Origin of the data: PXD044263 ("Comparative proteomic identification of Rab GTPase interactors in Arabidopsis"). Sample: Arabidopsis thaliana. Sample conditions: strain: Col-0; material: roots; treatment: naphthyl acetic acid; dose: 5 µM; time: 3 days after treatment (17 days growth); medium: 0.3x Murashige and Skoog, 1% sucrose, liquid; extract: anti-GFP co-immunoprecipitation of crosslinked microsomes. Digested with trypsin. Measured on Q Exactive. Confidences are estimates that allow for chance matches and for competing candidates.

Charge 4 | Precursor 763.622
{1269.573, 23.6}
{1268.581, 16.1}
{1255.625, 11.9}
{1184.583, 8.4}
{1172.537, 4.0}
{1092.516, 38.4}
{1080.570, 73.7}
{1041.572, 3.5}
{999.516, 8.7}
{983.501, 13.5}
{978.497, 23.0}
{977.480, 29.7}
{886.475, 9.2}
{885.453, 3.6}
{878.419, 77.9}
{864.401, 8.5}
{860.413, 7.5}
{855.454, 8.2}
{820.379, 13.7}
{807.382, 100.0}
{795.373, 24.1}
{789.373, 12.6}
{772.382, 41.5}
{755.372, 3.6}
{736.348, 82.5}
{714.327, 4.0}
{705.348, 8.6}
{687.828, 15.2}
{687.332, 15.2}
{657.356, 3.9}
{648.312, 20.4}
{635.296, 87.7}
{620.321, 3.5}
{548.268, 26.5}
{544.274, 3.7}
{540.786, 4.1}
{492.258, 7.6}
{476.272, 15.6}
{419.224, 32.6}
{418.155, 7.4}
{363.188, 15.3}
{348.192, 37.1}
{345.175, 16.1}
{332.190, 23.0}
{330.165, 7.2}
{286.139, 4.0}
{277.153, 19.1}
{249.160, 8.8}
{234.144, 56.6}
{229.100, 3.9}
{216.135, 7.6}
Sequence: SISSDQTTANANIKEGQTIDVAATSESNAK (0.90)
Elemental formula: C123H207N37O53
Theoretical neutral mass: 3050.4640 Da
Explained intensity: 51%
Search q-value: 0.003
Neutral mass: 3050.459 Da
Ions assigned: 286.139 [int DVA]; 330.165 [int TID]; 332.190 [y3]; 418.155 [int SSDQ]; 419.224 [y4]; 548.268 [y5]; 635.296 [y6]; 736.348 [y7]; 789.373 [y8-H2O]; 807.382 [y8]; 820.379 [b8]; 860.413 [y9-H2O]; 864.401 [b17-H2O++]; 878.419 [y9]; 977.480 [y10]; 1092.516 [y11]